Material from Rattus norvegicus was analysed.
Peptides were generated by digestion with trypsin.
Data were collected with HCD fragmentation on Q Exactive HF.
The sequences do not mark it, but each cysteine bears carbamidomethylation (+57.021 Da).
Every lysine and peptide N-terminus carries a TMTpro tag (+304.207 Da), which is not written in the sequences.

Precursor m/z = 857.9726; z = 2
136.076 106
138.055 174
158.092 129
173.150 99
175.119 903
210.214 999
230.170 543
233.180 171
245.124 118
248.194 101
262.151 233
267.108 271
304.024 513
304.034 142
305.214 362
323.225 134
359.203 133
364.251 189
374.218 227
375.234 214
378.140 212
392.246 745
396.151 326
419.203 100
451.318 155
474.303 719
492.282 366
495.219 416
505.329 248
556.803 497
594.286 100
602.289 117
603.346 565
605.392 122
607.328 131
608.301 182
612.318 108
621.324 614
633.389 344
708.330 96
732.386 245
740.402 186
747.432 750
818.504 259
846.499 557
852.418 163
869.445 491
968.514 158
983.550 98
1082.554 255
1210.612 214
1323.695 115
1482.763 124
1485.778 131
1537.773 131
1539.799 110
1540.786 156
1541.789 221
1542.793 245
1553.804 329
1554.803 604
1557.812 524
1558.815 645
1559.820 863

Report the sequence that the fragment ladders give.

Precursor m/z 857.9726, charge 2+, neutral mass 1713.931 Da.

Stepping through the y ions from the C-terminus, beginning from water plus a proton (19.018):
y1 175.119: +156.101 = R
y2 262.151: +87.032 = S
y3 375.234: +113.083 = L/I
y4 474.303: +99.069 = V
y5 603.346: +129.043 = E
y6 732.386: +129.040 = E
y7 869.445: +137.059 = H
y8 968.514: +99.069 = V
y9 1082.554: +114.040 = N
y10 1210.612: +128.058 = Q
y11 1323.695: +113.083 = L/I
The last y ion falls 391.24 short of MH+, which corresponds to S with the terminal +304.21

The b ions, taken from the N-terminus, build up from a proton (1.007):
b1 392.246: +391.239 = S with the terminal +304.21
b2 505.329: +113.083 = L/I
b3 633.389: +128.060 = Q
b4 747.432: +114.043 = N
b5 846.499: +99.067 = V
b6 983.550: +137.051 = H

SLQNVHEEVISR, calculated mass 1713.933 Da, is the peptide that was matched. These steps cannot tell L from I.

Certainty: 99%
Labelled peaks:
158.092  y(1)-NH3
175.119  y(1)
245.124  y(2)-NH3
262.151  y(2)
267.108  int. HE
305.214  intact tag
364.251  a(1)
375.234  y(3)
378.140  int. HEE-H2O
392.246  b(1)
396.151  int. HEE
474.303  y(4)
492.282  b(6)^2+
495.219  int. VHEE
505.329  b(2)
556.803  b(7)^2+
603.346  y(5)
605.392  a(3)
612.318  b(8)-H2O^2+
621.324  b(8)^2+
633.389  b(3)
732.386  y(6)
747.432  b(4)
818.504  a(5)
846.499  b(5)
852.418  y(7)-NH3
869.445  y(7)
968.514  y(8)
983.550  b(6)
1082.554  y(9)
1210.612  y(10)
1323.695  y(11)